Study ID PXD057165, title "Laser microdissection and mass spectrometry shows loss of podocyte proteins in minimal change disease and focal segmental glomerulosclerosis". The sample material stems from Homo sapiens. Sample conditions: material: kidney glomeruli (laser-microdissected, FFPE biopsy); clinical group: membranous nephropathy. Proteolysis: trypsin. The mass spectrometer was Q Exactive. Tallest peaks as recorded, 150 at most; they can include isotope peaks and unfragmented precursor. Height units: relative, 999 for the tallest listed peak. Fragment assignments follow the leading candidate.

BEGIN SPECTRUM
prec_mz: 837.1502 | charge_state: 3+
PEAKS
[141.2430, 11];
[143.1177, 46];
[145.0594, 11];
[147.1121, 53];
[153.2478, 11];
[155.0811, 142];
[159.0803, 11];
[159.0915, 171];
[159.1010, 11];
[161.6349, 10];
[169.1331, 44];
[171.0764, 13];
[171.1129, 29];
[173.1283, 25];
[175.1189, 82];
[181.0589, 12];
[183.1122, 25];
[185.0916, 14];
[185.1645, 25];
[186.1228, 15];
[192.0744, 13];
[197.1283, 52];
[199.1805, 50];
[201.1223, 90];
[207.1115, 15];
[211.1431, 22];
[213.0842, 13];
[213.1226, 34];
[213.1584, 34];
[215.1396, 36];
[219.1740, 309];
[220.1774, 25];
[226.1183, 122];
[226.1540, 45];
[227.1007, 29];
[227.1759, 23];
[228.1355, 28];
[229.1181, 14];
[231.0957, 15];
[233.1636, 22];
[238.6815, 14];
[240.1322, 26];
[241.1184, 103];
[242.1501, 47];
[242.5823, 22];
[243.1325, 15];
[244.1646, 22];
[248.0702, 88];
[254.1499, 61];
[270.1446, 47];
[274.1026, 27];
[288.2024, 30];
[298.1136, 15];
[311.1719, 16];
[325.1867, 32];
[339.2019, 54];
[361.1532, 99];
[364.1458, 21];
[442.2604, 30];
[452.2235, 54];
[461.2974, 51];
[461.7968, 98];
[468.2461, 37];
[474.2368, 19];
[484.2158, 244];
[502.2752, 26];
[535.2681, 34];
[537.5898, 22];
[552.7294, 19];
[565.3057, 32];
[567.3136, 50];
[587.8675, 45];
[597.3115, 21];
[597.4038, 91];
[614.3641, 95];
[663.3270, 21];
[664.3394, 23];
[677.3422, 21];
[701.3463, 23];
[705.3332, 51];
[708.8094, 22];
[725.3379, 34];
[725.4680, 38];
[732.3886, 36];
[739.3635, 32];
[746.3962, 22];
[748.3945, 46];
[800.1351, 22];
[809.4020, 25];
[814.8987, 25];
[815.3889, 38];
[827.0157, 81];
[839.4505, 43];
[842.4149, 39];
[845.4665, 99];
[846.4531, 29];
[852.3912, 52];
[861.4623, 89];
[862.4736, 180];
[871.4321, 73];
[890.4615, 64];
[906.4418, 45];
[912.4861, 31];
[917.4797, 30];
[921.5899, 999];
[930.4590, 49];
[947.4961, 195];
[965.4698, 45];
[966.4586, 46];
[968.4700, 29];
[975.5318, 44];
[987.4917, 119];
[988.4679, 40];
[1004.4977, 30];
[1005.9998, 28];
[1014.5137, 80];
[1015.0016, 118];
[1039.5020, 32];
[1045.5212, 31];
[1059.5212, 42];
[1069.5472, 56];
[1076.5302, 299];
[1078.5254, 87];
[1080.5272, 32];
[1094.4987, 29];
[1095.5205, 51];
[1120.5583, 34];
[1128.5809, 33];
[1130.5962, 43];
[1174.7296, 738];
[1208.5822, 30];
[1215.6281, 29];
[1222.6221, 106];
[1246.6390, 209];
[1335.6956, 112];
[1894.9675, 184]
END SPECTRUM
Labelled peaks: [(175.12, "y(1)"), (288.20, "y(2)"), (597.40, "y(5)"), (725.47, "y(6)"), (921.59, "y(8)"), (461.30, "y(8)^2"), (1174.73, "y(11)"), (587.87, "y(11)^2"), (248.07, "b(2)"), (361.15, "b(3)"), (474.24, "b(4)"), (947.50, "b(8)"), (1222.62, "b(11)"), (1335.70, "b(12)"), (930.46, "b(8)-NH3"), (987.49, "b(9)-NH3"), (226.12, "internal PGA"), (254.15, "internal PGV"), (325.19, "internal PVQ")]
Best match: SC[+57.0215]LITFKPGAFIPGVPVQPVLLR, probability 0.90
PTMs: carbamidomethylation on C2; Chemical formula: C119H193N29O28S; Mass error: -0.1 ppm; Bond coverage: 11 of 22; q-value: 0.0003; From protein: Lysophosphatidylcholine acyltransferase 2 (LPCAT2, Q7L5N7); Location: 227-249; Precursor neutral mass: 2508.429 Da; Stretches of unproven order: S1-C2, T5-P8, G9-F11, P13-V15, P16-V17, P19-L21